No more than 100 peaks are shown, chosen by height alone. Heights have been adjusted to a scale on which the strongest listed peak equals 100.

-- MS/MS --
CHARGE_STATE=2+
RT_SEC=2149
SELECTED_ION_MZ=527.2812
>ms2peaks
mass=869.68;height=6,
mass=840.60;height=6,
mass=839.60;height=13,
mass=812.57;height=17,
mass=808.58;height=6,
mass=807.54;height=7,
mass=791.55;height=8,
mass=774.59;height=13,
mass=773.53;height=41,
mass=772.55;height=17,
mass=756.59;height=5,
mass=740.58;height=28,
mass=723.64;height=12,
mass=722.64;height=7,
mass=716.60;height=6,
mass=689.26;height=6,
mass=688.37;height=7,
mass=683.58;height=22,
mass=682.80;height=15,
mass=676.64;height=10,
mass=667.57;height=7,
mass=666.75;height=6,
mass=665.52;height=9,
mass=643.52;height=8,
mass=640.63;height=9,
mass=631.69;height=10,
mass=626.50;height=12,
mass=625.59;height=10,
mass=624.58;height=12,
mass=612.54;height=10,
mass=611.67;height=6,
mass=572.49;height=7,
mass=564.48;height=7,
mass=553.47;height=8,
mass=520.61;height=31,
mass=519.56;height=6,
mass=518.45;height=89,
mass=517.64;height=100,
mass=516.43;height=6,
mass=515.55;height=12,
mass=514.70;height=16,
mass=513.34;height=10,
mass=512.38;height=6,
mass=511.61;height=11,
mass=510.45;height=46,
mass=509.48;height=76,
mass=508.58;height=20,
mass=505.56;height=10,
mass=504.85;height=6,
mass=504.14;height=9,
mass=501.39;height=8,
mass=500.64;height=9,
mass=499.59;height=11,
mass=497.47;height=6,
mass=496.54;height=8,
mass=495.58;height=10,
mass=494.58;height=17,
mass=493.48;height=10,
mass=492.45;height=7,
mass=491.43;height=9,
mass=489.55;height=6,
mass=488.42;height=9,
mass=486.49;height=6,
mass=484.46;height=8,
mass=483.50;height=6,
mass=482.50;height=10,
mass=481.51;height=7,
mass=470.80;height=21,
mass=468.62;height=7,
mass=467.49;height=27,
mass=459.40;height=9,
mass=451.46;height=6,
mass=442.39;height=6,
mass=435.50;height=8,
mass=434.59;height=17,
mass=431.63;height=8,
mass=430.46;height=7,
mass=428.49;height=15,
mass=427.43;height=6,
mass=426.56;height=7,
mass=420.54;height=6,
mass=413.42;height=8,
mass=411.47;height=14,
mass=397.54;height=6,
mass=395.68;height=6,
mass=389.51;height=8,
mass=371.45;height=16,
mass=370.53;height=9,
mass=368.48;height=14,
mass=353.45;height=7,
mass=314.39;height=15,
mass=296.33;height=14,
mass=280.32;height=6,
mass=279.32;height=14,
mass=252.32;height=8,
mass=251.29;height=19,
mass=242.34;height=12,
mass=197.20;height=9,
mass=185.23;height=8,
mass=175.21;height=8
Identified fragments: 185.23: y1 | 314.39: y2 | 371.45: y3 | 812.57: y7 | 242.34: b2 | 683.58: b6 | 740.58: b7 | 869.68: b8 | 296.33: y2-H2O | 665.52: b6-H2O | 722.64: b7-H2O
Likeliest peptide: QLDNIVGER(+10) (0.85)
Modified residues: a heavy SILAC label on R9; Chemical formula: C37[13C]6H74N10[15N]4O16; Theoretical neutral mass: 1052.5490 Da; Intensity explained: 12%; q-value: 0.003; Protein match: Keratin, type II cytoskeletal 6B (KRT6B, P04259); Order taken from the database: Q1-L2, D3-V6

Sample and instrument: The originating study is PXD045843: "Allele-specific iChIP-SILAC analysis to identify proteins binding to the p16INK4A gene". Species sampled: Homo sapiens. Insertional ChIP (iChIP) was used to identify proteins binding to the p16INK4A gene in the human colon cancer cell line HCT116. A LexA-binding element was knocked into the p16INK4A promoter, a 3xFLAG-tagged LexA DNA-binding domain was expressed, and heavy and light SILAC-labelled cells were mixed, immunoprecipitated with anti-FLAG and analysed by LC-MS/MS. Conditions of this sample: strain: HCT116; material: cells; treatment: anti-FLAG immunoprecipitation (iChIP of p16INK4A locus). Digestion protease: trypsin. Data were collected with CID fragmentation on LTQ Orbitrap Velos. Fragment m/z values are accurate only to about 0.5.